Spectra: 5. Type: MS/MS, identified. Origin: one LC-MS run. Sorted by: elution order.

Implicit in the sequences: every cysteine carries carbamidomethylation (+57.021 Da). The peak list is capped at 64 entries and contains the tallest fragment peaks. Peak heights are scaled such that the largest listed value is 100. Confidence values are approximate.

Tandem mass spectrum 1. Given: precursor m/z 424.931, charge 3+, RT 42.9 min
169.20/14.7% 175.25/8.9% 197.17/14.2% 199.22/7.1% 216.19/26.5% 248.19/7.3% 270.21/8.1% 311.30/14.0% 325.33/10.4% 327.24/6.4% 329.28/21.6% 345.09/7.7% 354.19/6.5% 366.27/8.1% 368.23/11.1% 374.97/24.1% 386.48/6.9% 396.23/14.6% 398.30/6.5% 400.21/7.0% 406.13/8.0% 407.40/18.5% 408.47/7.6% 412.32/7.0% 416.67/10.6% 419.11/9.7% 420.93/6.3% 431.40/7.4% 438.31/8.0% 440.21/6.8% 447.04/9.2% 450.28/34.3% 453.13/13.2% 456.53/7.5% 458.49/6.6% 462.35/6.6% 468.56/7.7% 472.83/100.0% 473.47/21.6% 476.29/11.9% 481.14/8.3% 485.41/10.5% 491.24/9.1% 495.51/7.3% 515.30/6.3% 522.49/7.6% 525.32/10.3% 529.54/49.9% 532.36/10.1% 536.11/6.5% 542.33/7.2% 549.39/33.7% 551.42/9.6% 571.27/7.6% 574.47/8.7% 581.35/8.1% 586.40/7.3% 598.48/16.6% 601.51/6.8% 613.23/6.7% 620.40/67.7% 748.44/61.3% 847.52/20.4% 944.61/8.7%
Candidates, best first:
1. SKIPVKAVFQR	confident
Molecular formula: C59H101N17O14
Share of listed intensity explained: 56%
Source protein: Ankyrin-2 isoform X1 (ANK2, A0ABM5GJJ7)
Neutral mass: 1271.771 Da
Order taken from the database: F9-Q10
Explained peaks:
169.20/14.7%[?] 175.25/8.9%[y1] 197.17/14.2%[?] 199.22/7.1%[b2-NH3] 216.19/26.5%[b2] 248.19/7.3%[?] 270.21/8.1%[?] 311.30/14.0%[?] 325.33/10.4%[?] 327.24/6.4%[b6 2+] 329.28/21.6%[b3] 345.09/7.7%[?] 354.19/6.5%[?] 366.27/8.1%[?] 368.23/11.1%[?] 374.97/24.1%[y6 2+] 386.48/6.9%[?] 396.23/14.6%[y10 3+] 398.30/6.5%[a4] 400.21/7.0%[?] 406.13/8.0%[?] 407.40/18.5%[?] 408.47/7.6%[?] 412.32/7.0%[b8 2+] 416.67/10.6%[?] 419.11/9.7%[precursor-H2O 3+] 420.93/6.3%[?] 431.40/7.4%[?] 438.31/8.0%[?] 440.21/6.8%[?] 447.04/9.2%[?] 450.28/34.3%[y3] 453.13/13.2%[?] 456.53/7.5%[?] 458.49/6.6%[?] 462.35/6.6%[?] 468.56/7.7%[?] 472.83/100.0%[y8 2+] 473.47/21.6%[?] 476.29/11.9%[?] 481.14/8.3%[?] 485.41/10.5%[?] 491.24/9.1%[?] 495.51/7.3%[?] 515.30/6.3%[?] 522.49/7.6%[?] 525.32/10.3%[b5] 529.54/49.9%[y9 2+] 532.36/10.1%[y4-NH3] 536.11/6.5%[?] 542.33/7.2%[?] 549.39/33.7%[y4] 551.42/9.6%[?] 571.27/7.6%[?] 574.47/8.7%[?] 581.35/8.1%[?] 586.40/7.3%[?] 598.48/16.6%[?] 601.51/6.8%[?] 613.23/6.7%[?] 620.40/67.7%[y5] 748.44/61.3%[y6] 847.52/20.4%[y7] 944.61/8.7%[y8]

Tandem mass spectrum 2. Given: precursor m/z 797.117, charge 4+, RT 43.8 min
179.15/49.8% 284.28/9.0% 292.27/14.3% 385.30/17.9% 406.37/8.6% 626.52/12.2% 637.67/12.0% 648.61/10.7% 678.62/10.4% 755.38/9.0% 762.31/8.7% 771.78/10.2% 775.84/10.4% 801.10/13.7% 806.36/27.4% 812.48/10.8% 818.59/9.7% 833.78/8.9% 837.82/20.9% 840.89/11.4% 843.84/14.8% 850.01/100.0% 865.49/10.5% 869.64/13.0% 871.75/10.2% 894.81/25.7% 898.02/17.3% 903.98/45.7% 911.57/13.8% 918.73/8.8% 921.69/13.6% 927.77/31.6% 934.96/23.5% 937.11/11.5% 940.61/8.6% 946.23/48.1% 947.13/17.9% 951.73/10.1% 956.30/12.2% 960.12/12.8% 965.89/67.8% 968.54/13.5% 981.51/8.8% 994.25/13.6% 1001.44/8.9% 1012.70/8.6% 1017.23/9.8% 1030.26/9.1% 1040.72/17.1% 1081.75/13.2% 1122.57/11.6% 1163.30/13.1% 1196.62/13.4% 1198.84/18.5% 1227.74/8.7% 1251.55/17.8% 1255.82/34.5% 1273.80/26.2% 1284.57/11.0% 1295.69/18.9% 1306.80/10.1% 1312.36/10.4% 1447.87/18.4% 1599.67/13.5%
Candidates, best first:
1. SPVTPQGKADGSAVPGSRVHEEDDEYAGGLC	probable
Molecular formula: C132H205N39O51S
Share of listed intensity explained: 38%
Source protein: Gamma-soluble NSF attachment protein (NAPG, A0A6J0TSN5)
Neutral mass: 3184.439 Da
Order taken from the database: S1-P2, P5-D10, G11-A13, P15-E25
Explained peaks:
179.15/49.8%[y1] 284.28/9.0%[b3] 292.27/14.3%[y2] 385.30/17.9%[b4] 406.37/8.6%[y4] 626.52/12.2%[?] 637.67/12.0%[?] 648.61/10.7%[b14 2+] 678.62/10.4%[?] 755.38/9.0%[?] 762.31/8.7%[?] 771.78/10.2%[?] 775.84/10.4%[?] 801.10/13.7%[?] 806.36/27.4%[?] 812.48/10.8%[?] 818.59/9.7%[?] 833.78/8.9%[?] 837.82/20.9%[?] 840.89/11.4%[?] 843.84/14.8%[?] 850.01/100.0%[?] 865.49/10.5%[?] 869.64/13.0%[?] 871.75/10.2%[?] 894.81/25.7%[?] 898.02/17.3%[?] 903.98/45.7%[b26 3+] 911.57/13.8%[?] 918.73/8.8%[?] 921.69/13.6%[?] 927.77/31.6%[b27 3+] 934.96/23.5%[?] 937.11/11.5%[y17-H2O 2+] 940.61/8.6%[?] 946.23/48.1%[y17 2+] 947.13/17.9%[?] 951.73/10.1%[?] 956.30/12.2%[b20-H2O 2+] 960.12/12.8%[?] 965.89/67.8%[b29 3+] 968.54/13.5%[y28 3+] 981.51/8.8%[b10] 994.25/13.6%[?] 1001.44/8.9%[y29 3+] 1012.70/8.6%[?] 1017.23/9.8%[?] 1030.26/9.1%[?] 1040.72/17.1%[?] 1081.75/13.2%[?] 1122.57/11.6%[?] 1163.30/13.1%[?] 1196.62/13.4%[b13] 1198.84/18.5%[?] 1227.74/8.7%[?] 1251.55/17.8%[?] 1255.82/34.5%[?] 1273.80/26.2%[b25 2+] 1284.57/11.0%[?] 1295.69/18.9%[b14] 1306.80/10.1%[?] 1312.36/10.4%[?] 1447.87/18.4%[b29 2+] 1599.67/13.5%[?]

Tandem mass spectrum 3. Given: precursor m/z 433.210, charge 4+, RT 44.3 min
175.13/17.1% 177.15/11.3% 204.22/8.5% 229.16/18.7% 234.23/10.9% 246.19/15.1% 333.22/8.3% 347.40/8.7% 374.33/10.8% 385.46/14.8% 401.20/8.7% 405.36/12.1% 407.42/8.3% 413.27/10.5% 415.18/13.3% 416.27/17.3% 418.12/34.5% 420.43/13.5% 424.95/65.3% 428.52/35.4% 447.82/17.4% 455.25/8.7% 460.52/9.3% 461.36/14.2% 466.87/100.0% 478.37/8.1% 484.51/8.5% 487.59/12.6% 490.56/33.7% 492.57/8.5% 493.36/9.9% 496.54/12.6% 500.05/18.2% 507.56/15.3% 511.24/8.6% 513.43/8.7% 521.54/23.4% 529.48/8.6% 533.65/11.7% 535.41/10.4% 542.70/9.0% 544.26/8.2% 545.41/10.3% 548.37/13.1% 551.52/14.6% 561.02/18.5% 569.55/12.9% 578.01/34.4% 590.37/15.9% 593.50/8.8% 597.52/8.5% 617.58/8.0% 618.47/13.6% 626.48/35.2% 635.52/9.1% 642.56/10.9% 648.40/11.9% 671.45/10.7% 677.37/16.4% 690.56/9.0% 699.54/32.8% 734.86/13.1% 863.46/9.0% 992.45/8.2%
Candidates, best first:
1. NFAGGYKEWSEKEGK	confident
Molecular formula: C78H112N20O25
Share of listed intensity explained: 34%
Source protein: Thiosulfate:glutathione sulfurtransferase (TSTD1, A0ABM5F3E9)
Neutral mass: 1728.811 Da
Order taken from the database: N1-F2, A3-G5, K12-E13, G14-K15
Explained peaks:
175.13/17.1%[?] 177.15/11.3%[?] 204.22/8.5%[y2] 229.16/18.7%[?] 234.23/10.9%[a2] 246.19/15.1%[?] 333.22/8.3%[y3 or b3] 347.40/8.7%[?] 374.33/10.8%[?] 385.46/14.8%[?] 401.20/8.7%[?] 405.36/12.1%[?] 407.42/8.3%[?] 413.27/10.5%[?] 415.18/13.3%[?] 416.27/17.3%[?] 418.12/34.5%[?] 420.43/13.5%[?] 424.95/65.3%[?] 428.52/35.4%[?] 447.82/17.4%[?] 455.25/8.7%[?] 460.52/9.3%[?] 461.36/14.2%[y4] 466.87/100.0%[y12 3+ or b12 3+] 478.37/8.1%[?] 484.51/8.5%[?] 487.59/12.6%[?] 490.56/33.7%[y13 3+] 492.57/8.5%[?] 493.36/9.9%[?] 496.54/12.6%[?] 500.05/18.2%[?] 507.56/15.3%[?] 511.24/8.6%[?] 513.43/8.7%[?] 521.54/23.4%[?] 529.48/8.6%[?] 533.65/11.7%[?] 535.41/10.4%[?] 542.70/9.0%[?] 544.26/8.2%[?] 545.41/10.3%[?] 548.37/13.1%[?] 551.52/14.6%[?] 561.02/18.5%[y9 2+] 569.55/12.9%[?] 578.01/34.4%[?] 590.37/15.9%[y5] 593.50/8.8%[?] 597.52/8.5%[?] 617.58/8.0%[?] 618.47/13.6%[?] 626.48/35.2%[b11-H2O 2+] 635.52/9.1%[b11 2+] 642.56/10.9%[y10 2+] 648.40/11.9%[?] 671.45/10.7%[?] 677.37/16.4%[y6] 690.56/9.0%[b12-H2O 2+ or y12-H2O 2+] 699.54/32.8%[y12 2+ or b12 2+] 734.86/13.1%[y13 2+] 863.46/9.0%[y7] 992.45/8.2%[y8]

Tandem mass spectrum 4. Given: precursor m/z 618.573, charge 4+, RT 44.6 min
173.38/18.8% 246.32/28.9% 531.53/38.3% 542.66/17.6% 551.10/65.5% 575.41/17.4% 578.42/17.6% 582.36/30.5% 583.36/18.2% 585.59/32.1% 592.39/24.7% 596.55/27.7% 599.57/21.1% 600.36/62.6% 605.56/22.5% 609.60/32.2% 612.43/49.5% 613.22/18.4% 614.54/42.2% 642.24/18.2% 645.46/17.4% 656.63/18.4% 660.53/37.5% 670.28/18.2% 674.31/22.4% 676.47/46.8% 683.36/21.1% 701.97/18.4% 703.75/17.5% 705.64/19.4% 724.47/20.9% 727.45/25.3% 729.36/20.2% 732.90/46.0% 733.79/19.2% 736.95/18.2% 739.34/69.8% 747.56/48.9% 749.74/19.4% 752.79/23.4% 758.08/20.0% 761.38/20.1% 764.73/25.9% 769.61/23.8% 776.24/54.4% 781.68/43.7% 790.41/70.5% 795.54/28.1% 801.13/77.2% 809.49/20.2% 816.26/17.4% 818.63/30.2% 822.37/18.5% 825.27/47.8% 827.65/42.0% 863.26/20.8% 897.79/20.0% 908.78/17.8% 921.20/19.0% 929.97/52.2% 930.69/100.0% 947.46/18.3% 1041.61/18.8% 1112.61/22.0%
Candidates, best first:
1. AGQENIPISKRDTAGDASESALLK	confident
Molecular formula: C103H175N31O39
Share of listed intensity explained: 29%
Source protein: Sodium/potassium-transporting ATPase subunit alpha (LOC110081459, A0ABM5F4D5)
Neutral mass: 2470.263 Da
Order taken from the database: G2-Q3, E4-I6, P7-I8, K10-D16, S20-K24
Explained peaks:
173.38/18.8%[?] 246.32/28.9%[?] 531.53/38.3%[y5] 542.66/17.6%[?] 551.10/65.5%[?] 575.41/17.4%[?] 578.42/17.6%[?] 582.36/30.5%[?] 583.36/18.2%[?] 585.59/32.1%[?] 592.39/24.7%[?] 596.55/27.7%[?] 599.57/21.1%[?] 600.36/62.6%[?] 605.56/22.5%[?] 609.60/32.2%[?] 612.43/49.5%[?] 613.22/18.4%[?] 614.54/42.2%[precursor-H2O 4+] 642.24/18.2%[?] 645.46/17.4%[?] 656.63/18.4%[?] 660.53/37.5%[y6] 670.28/18.2%[?] 674.31/22.4%[?] 676.47/46.8%[?] 683.36/21.1%[?] 701.97/18.4%[?] 703.75/17.5%[?] 705.64/19.4%[?] 724.47/20.9%[?] 727.45/25.3%[?] 729.36/20.2%[?] 732.90/46.0%[?] 733.79/19.2%[?] 736.95/18.2%[?] 739.34/69.8%[y21 3+] 747.56/48.9%[y7] 749.74/19.4%[?] 752.79/23.4%[?] 758.08/20.0%[?] 761.38/20.1%[?] 764.73/25.9%[?] 769.61/23.8%[?] 776.24/54.4%[?] 781.68/43.7%[y15 2+] 790.41/70.5%[?] 795.54/28.1%[?] 801.13/77.2%[y23 3+] 809.49/20.2%[?] 816.26/17.4%[?] 818.63/30.2%[y8] 822.37/18.5%[?] 825.27/47.8%[y16 2+] 827.65/42.0%[b16 2+] 863.26/20.8%[b17 2+] 897.79/20.0%[b18-H2O 2+] 908.78/17.8%[?] 921.20/19.0%[?] 929.97/52.2%[y18 2+] 930.69/100.0%[?] 947.46/18.3%[?] 1041.61/18.8%[?] 1112.61/22.0%[?]

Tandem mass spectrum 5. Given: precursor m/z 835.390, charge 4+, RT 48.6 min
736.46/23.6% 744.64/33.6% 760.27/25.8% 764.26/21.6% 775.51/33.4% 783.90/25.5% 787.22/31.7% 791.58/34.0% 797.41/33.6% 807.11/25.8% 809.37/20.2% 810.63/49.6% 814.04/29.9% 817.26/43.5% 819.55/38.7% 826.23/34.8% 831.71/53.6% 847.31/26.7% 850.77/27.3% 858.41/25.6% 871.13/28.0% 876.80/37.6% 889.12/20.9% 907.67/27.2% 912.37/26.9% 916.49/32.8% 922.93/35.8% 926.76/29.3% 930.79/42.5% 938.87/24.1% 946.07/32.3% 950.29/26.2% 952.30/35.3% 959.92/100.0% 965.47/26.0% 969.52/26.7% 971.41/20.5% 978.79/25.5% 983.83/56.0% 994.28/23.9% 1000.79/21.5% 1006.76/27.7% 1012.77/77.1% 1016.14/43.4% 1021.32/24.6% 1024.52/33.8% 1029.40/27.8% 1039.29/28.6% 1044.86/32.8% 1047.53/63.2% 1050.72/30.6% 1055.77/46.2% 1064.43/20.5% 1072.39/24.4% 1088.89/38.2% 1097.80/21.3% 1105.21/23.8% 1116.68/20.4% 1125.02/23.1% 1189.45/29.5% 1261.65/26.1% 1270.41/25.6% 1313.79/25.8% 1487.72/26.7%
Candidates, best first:
1. SSESASYSYEATGKTSKSPETISYSYEITGK	confident
Molecular formula: C144H220N34O57
Share of listed intensity explained: 33%
Source protein: Microtubule-associated protein 1B (MAP1B, A0A6J0TBL4)
Neutral mass: 3337.531 Da
Order taken from the database: S6-Y7, S8-Y9, T12-K14, S16-S18, P19-E20, T21-I22, S23-Y24, S25-K31
Explained peaks:
736.46/23.6%[?] 744.64/33.6%[?] 760.27/25.8%[?] 764.26/21.6%[?] 775.51/33.4%[b15 2+] 783.90/25.5%[?] 787.22/31.7%[?] 791.58/34.0%[?] 797.41/33.6%[y7] 807.11/25.8%[?] 809.37/20.2%[?] 810.63/49.6%[?] 814.04/29.9%[?] 817.26/43.5%[?] 819.55/38.7%[?] 826.23/34.8%[?] 831.71/53.6%[?] 847.31/26.7%[?] 850.77/27.3%[?] 858.41/25.6%[?] 871.13/28.0%[?] 876.80/37.6%[y24 3+] 889.12/20.9%[?] 907.67/27.2%[?] 912.37/26.9%[?] 916.49/32.8%[?] 922.93/35.8%[?] 926.76/29.3%[b18 2+] 930.79/42.5%[?] 938.87/24.1%[?] 946.07/32.3%[y17 2+] 950.29/26.2%[?] 952.30/35.3%[?] 959.92/100.0%[y26 3+] 965.47/26.0%[?] 969.52/26.7%[?] 971.41/20.5%[?] 978.79/25.5%[?] 983.83/56.0%[y27 3+] 994.28/23.9%[?] 1000.79/21.5%[?] 1006.76/27.7%[?] 1012.77/77.1%[y28 3+] 1016.14/43.4%[?] 1021.32/24.6%[?] 1024.52/33.8%[?] 1029.40/27.8%[y9-H2O or y19-H2O 2+] 1039.29/28.6%[?] 1044.86/32.8%[?] 1047.53/63.2%[y9] 1050.72/30.6%[?] 1055.77/46.2%[y29 3+] 1064.43/20.5%[?] 1072.39/24.4%[?] 1088.89/38.2%[y20 2+] 1097.80/21.3%[?] 1105.21/23.8%[?] 1116.68/20.4%[?] 1125.02/23.1%[y21 2+] 1189.45/29.5%[y22 2+] 1261.65/26.1%[y11] 1270.41/25.6%[?] 1313.79/25.8%[?] 1487.72/26.7%[y13]

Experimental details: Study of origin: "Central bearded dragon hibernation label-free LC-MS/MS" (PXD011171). The analysed material came from Pogona vitticeps. Tissue homogenized in RIPA buffer with protease inhibitors, trypsin digestion, nanoLC C18 60 min gradient, Orbitrap Fusion Lumos positive DDA, HCD with ion-trap MS2, label-free quantification, Mascot search. Digest: trypsin. Note that the instrument was Orbitrap Fusion Lumos. Expect fragment mass errors of up to 0.5 m/z.